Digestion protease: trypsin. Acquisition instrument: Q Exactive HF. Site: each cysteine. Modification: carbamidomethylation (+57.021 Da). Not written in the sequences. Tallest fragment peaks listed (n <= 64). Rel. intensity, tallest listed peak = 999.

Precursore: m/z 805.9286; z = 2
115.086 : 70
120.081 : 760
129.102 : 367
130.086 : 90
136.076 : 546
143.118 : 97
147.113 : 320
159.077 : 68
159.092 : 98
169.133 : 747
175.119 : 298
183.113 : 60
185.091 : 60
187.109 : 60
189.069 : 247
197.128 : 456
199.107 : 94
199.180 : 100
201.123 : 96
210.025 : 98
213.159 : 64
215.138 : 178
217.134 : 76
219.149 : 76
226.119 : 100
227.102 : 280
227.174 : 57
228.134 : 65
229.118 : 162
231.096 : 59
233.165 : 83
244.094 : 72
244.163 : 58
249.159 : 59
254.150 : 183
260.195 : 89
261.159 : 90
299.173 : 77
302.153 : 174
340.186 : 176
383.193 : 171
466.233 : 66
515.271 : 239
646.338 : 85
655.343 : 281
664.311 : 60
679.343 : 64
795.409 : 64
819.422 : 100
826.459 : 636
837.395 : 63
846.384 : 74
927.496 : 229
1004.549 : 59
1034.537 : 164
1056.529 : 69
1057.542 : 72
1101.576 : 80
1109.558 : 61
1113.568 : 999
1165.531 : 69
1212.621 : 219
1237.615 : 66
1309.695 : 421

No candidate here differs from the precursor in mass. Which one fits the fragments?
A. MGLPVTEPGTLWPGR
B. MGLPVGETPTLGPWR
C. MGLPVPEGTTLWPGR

MGLPVGETPTLGPWR, option B. b and y ions that find a matching peak: 8 for A, 11 for B and 8 for C.

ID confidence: probable
What each peak is: y10+ = 1113.568, y7+ = 826.459, y12+ = 1309.695, y1+ = 175.119, y12++ = 655.343, b2+ = 189.069, y4+ = 515.271, y8+ = 927.496, y11+ = 1212.621, PVG internal = 254.150, b3+ = 302.153, PVGE internal = 383.193, imm W = 159.092, y12-H2O++ = 646.338, y9+ 13C = 1057.542, y9+ = 1056.529